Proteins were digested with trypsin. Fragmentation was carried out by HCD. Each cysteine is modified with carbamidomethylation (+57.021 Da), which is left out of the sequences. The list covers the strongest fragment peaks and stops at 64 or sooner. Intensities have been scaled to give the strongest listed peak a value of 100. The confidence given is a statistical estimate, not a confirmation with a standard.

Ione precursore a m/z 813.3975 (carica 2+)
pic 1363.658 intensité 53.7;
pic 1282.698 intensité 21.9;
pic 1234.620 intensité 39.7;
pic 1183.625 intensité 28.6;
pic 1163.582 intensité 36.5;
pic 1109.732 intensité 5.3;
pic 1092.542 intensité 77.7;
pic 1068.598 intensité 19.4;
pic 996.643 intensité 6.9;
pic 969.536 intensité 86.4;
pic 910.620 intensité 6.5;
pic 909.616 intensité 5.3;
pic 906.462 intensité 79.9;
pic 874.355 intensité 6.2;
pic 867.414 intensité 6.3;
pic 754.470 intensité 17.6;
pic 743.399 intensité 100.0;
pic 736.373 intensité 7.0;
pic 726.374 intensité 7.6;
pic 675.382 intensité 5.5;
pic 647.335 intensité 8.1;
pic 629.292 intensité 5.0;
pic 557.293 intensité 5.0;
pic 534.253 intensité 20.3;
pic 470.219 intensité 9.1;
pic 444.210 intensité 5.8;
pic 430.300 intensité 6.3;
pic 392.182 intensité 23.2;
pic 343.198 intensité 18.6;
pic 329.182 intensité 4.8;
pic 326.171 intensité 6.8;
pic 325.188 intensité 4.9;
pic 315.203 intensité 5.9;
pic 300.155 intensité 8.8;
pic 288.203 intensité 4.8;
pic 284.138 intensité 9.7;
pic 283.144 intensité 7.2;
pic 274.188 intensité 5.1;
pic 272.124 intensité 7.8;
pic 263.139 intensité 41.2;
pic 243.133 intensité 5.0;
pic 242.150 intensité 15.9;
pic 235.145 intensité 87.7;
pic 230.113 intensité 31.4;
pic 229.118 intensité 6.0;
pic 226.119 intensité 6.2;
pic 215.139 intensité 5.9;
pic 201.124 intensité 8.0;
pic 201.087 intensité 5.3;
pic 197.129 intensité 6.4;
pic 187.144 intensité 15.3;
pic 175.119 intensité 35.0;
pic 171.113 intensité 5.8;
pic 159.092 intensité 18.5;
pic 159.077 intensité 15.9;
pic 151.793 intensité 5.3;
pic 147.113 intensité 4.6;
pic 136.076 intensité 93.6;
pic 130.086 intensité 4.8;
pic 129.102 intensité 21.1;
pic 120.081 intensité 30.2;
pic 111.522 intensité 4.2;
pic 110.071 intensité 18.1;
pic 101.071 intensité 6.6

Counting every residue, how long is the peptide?
The peptide has 12 residues.

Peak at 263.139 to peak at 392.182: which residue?
The residue mass of glutamate (E) is 129.043, which matches the gap of 129.043.

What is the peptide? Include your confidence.
1. YVEAAWYPWWVR: very high

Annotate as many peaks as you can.
y5 at 743.399 | imm(Y) at 136.076 | a2 at 235.145 | y6 at 906.462 | y7 at 1092.542 | y10 at 1363.658 | b2 at 263.139 | y9 at 1234.620 | y8 at 1163.582 | y1 at 175.119 | b3 at 392.182 | b5 at 534.253 | imm(W) at 159.092 | internal-PW at 284.138 | internal-PWW at 470.219 | internal-VEA at 300.155 | internal-VE-CO at 201.124 | internal-EAA at 272.124 | y5-NH3 at 726.374 | internal-VE at 229.118 | internal-EA at 201.087 | y2 at 274.188